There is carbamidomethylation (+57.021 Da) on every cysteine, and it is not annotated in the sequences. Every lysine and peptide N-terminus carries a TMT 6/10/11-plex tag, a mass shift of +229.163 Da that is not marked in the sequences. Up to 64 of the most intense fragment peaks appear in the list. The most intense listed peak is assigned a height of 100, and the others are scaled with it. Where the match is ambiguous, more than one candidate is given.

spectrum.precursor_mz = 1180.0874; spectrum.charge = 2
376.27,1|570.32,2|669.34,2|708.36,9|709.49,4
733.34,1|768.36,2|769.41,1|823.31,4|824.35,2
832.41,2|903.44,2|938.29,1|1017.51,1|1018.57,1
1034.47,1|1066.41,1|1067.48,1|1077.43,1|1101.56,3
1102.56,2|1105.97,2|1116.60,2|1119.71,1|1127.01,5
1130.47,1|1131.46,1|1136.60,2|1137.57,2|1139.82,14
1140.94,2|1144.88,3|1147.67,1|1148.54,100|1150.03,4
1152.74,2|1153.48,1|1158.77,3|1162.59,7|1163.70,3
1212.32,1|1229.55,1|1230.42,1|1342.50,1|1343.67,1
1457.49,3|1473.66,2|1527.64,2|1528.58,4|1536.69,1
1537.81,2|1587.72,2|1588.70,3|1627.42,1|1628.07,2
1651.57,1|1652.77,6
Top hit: M(ox)QEVVANLQYDDGSGMK
Match confidence: 0.90
Other possibilities: none
Modifications: oxidation on M1
Elemental formula: C94[13C]8H165N23[15N]2O34S2
Theoretical neutral mass: 2358.1601 Da
Intensity explained: 10%
Bond coverage: 4 of 16
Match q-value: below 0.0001
Neutral mass: 2358.160 Da
Order not shown by the fragments: M1-V5, A6-Q9, Y10-D11, G13-K17
Assignments: 708.36: y5 | 709.49: y5+i | 823.31: y6 | 824.35: y6+i | 832.41: b5 | 1101.56: y8

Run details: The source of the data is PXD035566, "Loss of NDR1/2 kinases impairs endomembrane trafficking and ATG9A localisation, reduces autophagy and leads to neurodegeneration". The biological source of the sample is Mus musculus. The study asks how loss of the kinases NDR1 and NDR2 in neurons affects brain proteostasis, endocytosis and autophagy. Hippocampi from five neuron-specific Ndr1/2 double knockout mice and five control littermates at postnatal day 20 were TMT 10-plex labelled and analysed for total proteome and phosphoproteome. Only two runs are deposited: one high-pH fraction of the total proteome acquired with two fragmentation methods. The protease here was trypsin. MS/MS on Orbitrap Eclipse, fragmentation by CID. Fragment tolerance: 0.5 m/z.